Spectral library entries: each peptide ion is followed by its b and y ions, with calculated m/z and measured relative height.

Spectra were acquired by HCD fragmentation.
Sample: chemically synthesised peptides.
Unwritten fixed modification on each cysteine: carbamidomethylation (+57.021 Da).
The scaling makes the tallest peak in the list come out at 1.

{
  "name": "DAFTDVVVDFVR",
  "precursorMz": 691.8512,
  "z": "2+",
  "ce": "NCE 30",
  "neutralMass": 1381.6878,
  "mzs": [175.119, 187.071, 334.140, 421.256, 435.187, 536.283, 550.214, 635.351, 649.283, 734.420, 833.488, 948.515, 1049.563, 1196.631],
  "intensities": [0.10, 0.23, 0.27, 0.21, 0.15, 0.30, 0.12, 0.69, 0.10, 1.00, 0.53, 0.77, 0.76, 0.10],
  "ann": ["y_1", "b_2", "b_3", "y_3", "b_4", "y_4", "b_5", "y_5", "b_6", "y_6", "y_7", "y_8", "y_9", "y_10"]
}

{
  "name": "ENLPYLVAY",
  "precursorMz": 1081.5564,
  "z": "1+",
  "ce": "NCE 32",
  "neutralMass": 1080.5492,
  "mzs": [182.081, 244.093, 253.118, 357.177, 454.230, 617.293, 725.387, 730.377, 829.445, 900.483],
  "intensities": [0.09, 1.00, 0.17, 0.65, 0.08, 0.67, 0.29, 0.70, 0.54, 0.31],
  "ann": ["y_1", "b_2", "y_2", "b_3", "b_4", "b_5", "y_6", "b_6", "b_7", "b_8"]
}

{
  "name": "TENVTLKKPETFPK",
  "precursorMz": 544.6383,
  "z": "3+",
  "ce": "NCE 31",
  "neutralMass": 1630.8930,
  "mzs": [147.113, 231.098, 244.166, 359.692, 391.234, 423.740, 487.787, 492.282, 544.329, 594.853, 621.324, 644.387, 701.409, 718.377, 765.930, 846.472],
  "intensities": [0.06, 0.82, 0.38, 0.03, 0.04, 0.03, 0.02, 0.06, 0.09, 0.03, 0.01, 0.05, 1.00, 0.36, 0.10, 0.21],
  "ann": ["y_1", "b_2", "y_2", "y_6(2+)", "y_3", "y_7(2+)", "y_8(2+)", "y_4", "y_9(2+)", "y_10(2+)", "y_5", "y_11(2+)", "y_12(2+)", "y_6", "y_13(2+)", "y_7"]
}

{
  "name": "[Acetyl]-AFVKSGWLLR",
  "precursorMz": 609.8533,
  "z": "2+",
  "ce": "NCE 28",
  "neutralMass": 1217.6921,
  "mzs": [175.119, 261.123, 288.203, 360.192, 401.287, 430.261, 479.795, 488.287, 553.329, 575.319, 587.366, 632.340, 644.388, 731.420, 818.420, 859.515, 931.504, 958.583, 1105.652],
  "intensities": [0.11, 0.79, 0.04, 0.24, 0.04, 0.30, 0.23, 0.01, 0.25, 0.07, 0.04, 0.02, 0.28, 1.00, 0.01, 0.77, 0.02, 0.17, 0.01],
  "ann": ["y_1", "b_2", "y_2", "b_3", "y_3", "y_7(2+)", "y_8(2+)", "b_4", "y_9(2+)", "b_5", "y_4", "b_6", "y_5", "y_6", "b_7", "y_7", "b_8", "y_8", "y_9"]
}

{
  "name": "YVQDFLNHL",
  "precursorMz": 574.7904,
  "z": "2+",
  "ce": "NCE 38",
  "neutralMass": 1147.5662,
  "mzs": [132.102, 263.139, 269.161, 322.182, 383.204, 496.288, 643.356, 758.383, 886.442, 985.510],
  "intensities": [0.01, 0.22, 1.00, 0.02, 0.60, 0.23, 0.22, 0.21, 0.12, 0.04],
  "ann": ["y_1", "b_2", "y_2", "y_5(2+)", "y_3", "y_4", "y_5", "y_6", "y_7", "y_8"]
}

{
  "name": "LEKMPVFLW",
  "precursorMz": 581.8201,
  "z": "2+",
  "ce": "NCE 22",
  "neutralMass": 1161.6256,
  "mzs": [205.097, 243.134, 318.181, 371.229, 423.233, 465.250, 479.775, 502.269, 564.318, 661.371, 698.391, 792.411, 845.459, 920.506, 958.543, 1049.549],
  "intensities": [0.79, 0.18, 0.33, 0.04, 0.07, 0.08, 0.23, 0.13, 0.01, 0.14, 0.17, 0.07, 0.51, 0.35, 1.00, 0.09],
  "ann": ["y_1", "b_2", "y_2", "b_3", "b_7(2+)", "y_3", "b_8(2+)", "b_4", "y_4", "y_5", "b_6", "y_6", "b_7", "y_7", "b_8", "y_8"]
}

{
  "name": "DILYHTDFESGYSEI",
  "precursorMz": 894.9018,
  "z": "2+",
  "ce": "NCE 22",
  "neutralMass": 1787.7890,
  "mzs": [132.102, 229.118, 261.145, 342.202, 348.177, 568.261, 639.786, 655.293, 721.317, 743.372, 764.833, 784.336, 858.399, 1005.468, 1134.510, 1221.542, 1278.564, 1441.627, 1528.659],
  "intensities": [0.16, 0.30, 0.46, 0.22, 1.00, 0.19, 0.16, 0.34, 0.33, 0.15, 0.33, 0.15, 0.12, 0.29, 0.90, 0.38, 0.74, 0.84, 0.30],
  "ann": ["y_1", "b_2", "y_2", "b_3", "y_3", "y_5", "b_11(2+)", "y_6", "b_12(2+)", "b_6", "b_13(2+)", "y_7", "b_7", "b_8", "b_9", "b_10", "b_11", "b_12", "b_13"]
}

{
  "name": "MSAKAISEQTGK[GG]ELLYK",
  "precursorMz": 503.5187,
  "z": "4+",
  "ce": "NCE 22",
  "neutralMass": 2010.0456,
  "mzs": [147.113, 219.080, 301.670, 310.176, 345.186, 409.707, 418.212, 423.260, 449.563, 454.266, 470.581, 473.737, 482.777, 524.261, 533.301, 536.344, 574.653, 597.330, 598.332, 602.333, 622.321, 627.342, 665.387, 689.365, 705.367, 738.362, 761.909, 794.904, 797.428, 818.408, 851.446, 964.546],
  "intensities": [0.05, 0.04, 0.02, 0.10, 0.01, 0.01, 0.01, 0.08, 0.02, 0.01, 0.02, 0.02, 0.03, 0.02, 0.05, 0.03, 0.02, 0.04, 0.15, 0.03, 0.02, 1.00, 0.04, 0.02, 0.09, 0.02, 0.01, 0.02, 0.02, 0.02, 0.01, 0.01],
  "ann": ["y_1", "b_2", "b_6(2+)", "y_2", "b_7(2+)", "b_8(2+)", "b_4", "y_3", "b_12(3+)", "y_6(2+)", "y_11(3+)", "b_9(2+)", "y_7(2+)", "b_10(2+)", "y_8(2+)", "y_4", "y_14(3+)", "y_9(2+)", "y_15(3+)", "b_6", "b_16(3+)", "y_16(3+)", "y_5", "b_7", "y_11(2+)", "b_13(2+)", "y_12(2+)", "b_14(2+)", "y_13(2+)", "b_8", "b_15(2+)", "y_7"]
}

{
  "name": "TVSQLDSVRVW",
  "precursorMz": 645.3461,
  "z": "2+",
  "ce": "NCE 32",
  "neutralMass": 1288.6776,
  "mzs": [201.123, 205.097, 288.155, 304.166, 416.214, 460.267, 493.767, 501.772, 529.298, 545.288, 559.335, 646.367, 761.394, 874.478, 986.527, 1002.537, 1085.595, 1089.569, 1188.637],
  "intensities": [0.58, 0.13, 0.08, 0.05, 0.06, 0.20, 0.02, 0.01, 0.05, 0.05, 0.12, 0.58, 0.94, 0.85, 0.08, 0.18, 0.02, 1.00, 0.01],
  "ann": ["b_2", "y_1", "b_3", "y_2", "b_4", "y_3", "b_9(2+)", "y_8(2+)", "b_5", "y_9(2+)", "y_4", "y_5", "y_6", "y_7", "b_9", "y_8", "b_10", "y_9", "y_10"]
}

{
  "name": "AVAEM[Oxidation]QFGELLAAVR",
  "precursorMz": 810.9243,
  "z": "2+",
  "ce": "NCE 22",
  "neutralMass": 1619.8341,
  "mzs": [171.113, 175.119, 242.150, 274.187, 345.224, 371.193, 416.262, 518.228, 529.346, 625.832, 642.430, 646.286, 690.353, 725.872, 771.472, 775.406, 793.355, 828.494, 850.376, 975.562, 979.419, 1092.503, 1103.621, 1205.587, 1250.656, 1276.624, 1347.661, 1379.699, 1446.730, 1450.736],
  "intensities": [0.08, 0.30, 0.09, 0.29, 0.48, 0.17, 0.63, 0.18, 0.29, 0.31, 0.27, 0.24, 0.36, 1.00, 0.12, 0.06, 0.35, 0.83, 0.06, 0.52, 0.14, 0.16, 0.37, 0.24, 0.25, 0.22, 0.11, 0.05, 0.10, 0.06],
  "ann": ["b_2", "y_1", "b_3", "y_2", "y_3", "b_4", "y_4", "b_5", "y_5", "y_11(2+)", "y_6", "b_6", "y_12(2+)", "y_13(2+)", "y_7", "y_14(2+)", "b_7", "y_8", "b_8", "y_9", "b_9", "b_10", "y_10", "b_11", "y_11", "b_12", "b_13", "y_12", "b_14", "y_13"]
}

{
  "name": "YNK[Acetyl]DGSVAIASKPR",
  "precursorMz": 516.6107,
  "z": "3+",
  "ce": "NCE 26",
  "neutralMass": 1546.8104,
  "mzs": [244.153, 272.172, 278.114, 279.672, 336.214, 371.732, 400.267, 403.688, 421.266, 439.206, 448.219, 464.782, 487.299, 493.293, 495.748, 550.807, 558.336, 563.246, 635.859, 671.420, 692.881, 707.299, 742.457, 806.368, 841.525, 877.405, 985.579, 1100.606],
  "intensities": [0.02, 0.10, 0.18, 0.12, 0.11, 0.11, 0.05, 0.02, 0.04, 0.08, 0.14, 0.01, 0.27, 0.29, 0.04, 0.56, 0.53, 0.04, 1.00, 0.21, 0.41, 0.05, 0.19, 0.07, 0.03, 0.12, 0.03, 0.03],
  "ann": ["y_4(2+)", "y_2", "b_2", "y_5(2+)", "y_6(2+)", "y_7(2+)", "y_3", "b_7(2+)", "y_8(2+)", "b_8(2+)", "b_3", "y_9(2+)", "y_4", "y_10(2+)", "b_9(2+)", "y_11(2+)", "y_5", "b_4", "y_12(2+)", "y_6", "y_13(2+)", "b_6", "y_7", "b_7", "y_8", "b_8", "y_10", "y_11"]
}